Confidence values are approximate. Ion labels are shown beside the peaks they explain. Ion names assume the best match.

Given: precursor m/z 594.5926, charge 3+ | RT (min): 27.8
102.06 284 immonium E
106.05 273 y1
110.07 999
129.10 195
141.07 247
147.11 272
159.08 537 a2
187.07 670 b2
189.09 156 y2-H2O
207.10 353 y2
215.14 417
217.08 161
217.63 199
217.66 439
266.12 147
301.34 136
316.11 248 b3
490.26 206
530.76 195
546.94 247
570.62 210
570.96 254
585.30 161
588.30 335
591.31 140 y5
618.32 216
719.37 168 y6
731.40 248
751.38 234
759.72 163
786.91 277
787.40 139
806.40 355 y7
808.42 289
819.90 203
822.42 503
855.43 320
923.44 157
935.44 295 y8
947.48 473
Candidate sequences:
1. GEEATGCAQESQRVETS, almost certain
Chemical formula: C68H112N22O32S; Monoisotopic mass: 1780.7534 Da; Precursor error: +1.5 ppm; Source protein: CaM kinase-like vesicle-associated protein (Camkv, Q3UHL1); Residues: 496-512; Protein's organism: Mus musculus; Observed mass: 1780.756 Da

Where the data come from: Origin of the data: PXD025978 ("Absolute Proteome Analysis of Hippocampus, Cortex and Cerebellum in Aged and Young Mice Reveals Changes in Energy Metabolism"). Source species: Mus musculus. Sample conditions: strain: C57BL/10J; extract: SDS lysate, MED FASP LysC and trypsin digest. The digesting enzyme was trypsin. For these measurements the instrument was Q Exactive HF and fragmentation was done by HCD.